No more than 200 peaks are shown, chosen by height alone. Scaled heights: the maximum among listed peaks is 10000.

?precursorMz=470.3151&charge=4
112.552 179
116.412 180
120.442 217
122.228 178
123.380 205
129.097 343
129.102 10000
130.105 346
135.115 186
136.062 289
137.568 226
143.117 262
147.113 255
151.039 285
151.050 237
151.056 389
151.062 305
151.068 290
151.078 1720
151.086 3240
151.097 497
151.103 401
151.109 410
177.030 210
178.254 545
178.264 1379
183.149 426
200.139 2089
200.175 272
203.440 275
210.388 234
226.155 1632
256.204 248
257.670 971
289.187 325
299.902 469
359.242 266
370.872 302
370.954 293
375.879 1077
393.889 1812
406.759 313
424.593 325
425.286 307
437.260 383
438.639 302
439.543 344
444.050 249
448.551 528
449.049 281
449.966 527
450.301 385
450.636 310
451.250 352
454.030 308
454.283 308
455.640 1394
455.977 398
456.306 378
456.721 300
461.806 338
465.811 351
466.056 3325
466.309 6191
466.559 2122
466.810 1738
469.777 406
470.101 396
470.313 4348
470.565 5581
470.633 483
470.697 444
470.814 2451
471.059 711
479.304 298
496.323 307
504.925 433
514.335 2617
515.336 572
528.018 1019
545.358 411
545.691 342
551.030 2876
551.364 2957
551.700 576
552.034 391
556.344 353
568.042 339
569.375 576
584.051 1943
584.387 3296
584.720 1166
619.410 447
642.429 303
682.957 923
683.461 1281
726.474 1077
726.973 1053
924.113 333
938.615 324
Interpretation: KVAKSPKKAKVAKPKKAA, probability 90%
Molecular formula: C86H160N26O20 | Monoisotopic mass: 1877.2302 Da | Matched intensity: 53% | Bond coverage: 8 of 17 | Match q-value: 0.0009 | From protein: Histone H1.2 (H1-2, P16403) | Protein positions: 169-186 | Neutral mass: 1877.231 Da | Order taken from the database: A3-K4, P6-A9, K10-A12, P14-K15, K16-A18
Annotation:
200.175	a2
257.670	b5(2+)
289.187	y3
425.286	b8-H2O(2+)
455.640	b13(3+)
455.977	b13(3+)+i
465.811	precursor-H2O(4+)
466.056	precursor-NH3(4+)
466.309	precursor-NH3(4+)+i
466.559	precursor-NH3(4+)+2i
466.810	precursor-NH3(4+)+3i
470.313	precursor(4+)
470.565	precursor(4+)+i
470.814	precursor(4+)+2i
496.323	b5-H2O
514.335	b5
515.336	b5+i
551.030	y16(3+)
551.364	y16(3+)+i
551.700	y16(3+)+2i
552.034	y16(3+)+3i
584.051	y17(3+)
584.387	y17(3+)+i
584.720	y17(3+)+2i
642.429	y6
682.957	b13(2+)
683.461	b13(2+)+i
726.474	y14(2+)
726.973	y14(2+)+i
938.615	b9

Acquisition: Sample species: Homo sapiens. Sample details: material: brain tumor tissue; clinical group: medulloblastoma; extract: HLA class II immunoprecipitation (Tü39 and L243). Digestion enzyme: none used. For these measurements the instrument was Orbitrap Fusion Lumos and fragmentation was done by HCD.